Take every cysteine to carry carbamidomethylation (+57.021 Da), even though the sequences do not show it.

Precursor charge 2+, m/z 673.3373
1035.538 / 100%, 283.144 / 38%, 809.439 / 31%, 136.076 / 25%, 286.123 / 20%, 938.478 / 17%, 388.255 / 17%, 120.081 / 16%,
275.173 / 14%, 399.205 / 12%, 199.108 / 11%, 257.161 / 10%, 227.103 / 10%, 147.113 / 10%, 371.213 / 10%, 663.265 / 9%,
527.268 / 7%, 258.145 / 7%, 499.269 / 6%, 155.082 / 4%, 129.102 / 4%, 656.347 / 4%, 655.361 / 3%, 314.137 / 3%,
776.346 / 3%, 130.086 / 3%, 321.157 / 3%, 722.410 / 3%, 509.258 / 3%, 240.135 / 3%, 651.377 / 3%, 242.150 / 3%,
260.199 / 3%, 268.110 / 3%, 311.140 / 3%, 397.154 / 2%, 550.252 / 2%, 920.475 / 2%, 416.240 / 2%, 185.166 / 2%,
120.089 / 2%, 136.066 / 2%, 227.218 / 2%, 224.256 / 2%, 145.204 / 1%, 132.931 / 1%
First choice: FYPESAYDLIK - 0.99
Mods: none | Elemental formula: C65H92N12O19 | Error: -0.1 ppm | Share of listed intensity explained: 67% | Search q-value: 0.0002 | Observed mass: 1344.660 Da
Assigned peaks:
mz,ion
120.081,imm F
129.102,y1-H2O
130.086,y1-NH3
136.076,imm Y
147.113,y1
199.108,internal PE-CO
227.103,internal PE
260.199,y2
283.144,a2
311.140,b2
314.137,internal PES
509.258,y9-H2O^2
651.377,y5
663.265,internal PESAYD
722.410,y6
809.439,y7
920.475,y8-H2O
938.478,y8
1035.538,y9

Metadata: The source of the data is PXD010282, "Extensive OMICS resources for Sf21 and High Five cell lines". Species in the dataset: Spodoptera frugiperda and Trichoplusia ni. The sample: strain: High Five; material: cells; extract: tryptic peptides, high pH reversed-phase prefractionated; method: MaxQuant Andromeda peak list, HCD FTMS. Proteolysis was carried out with trypsin. Fragment m/z values are singly charged equivalents where a charge could be assigned, and as recorded otherwise.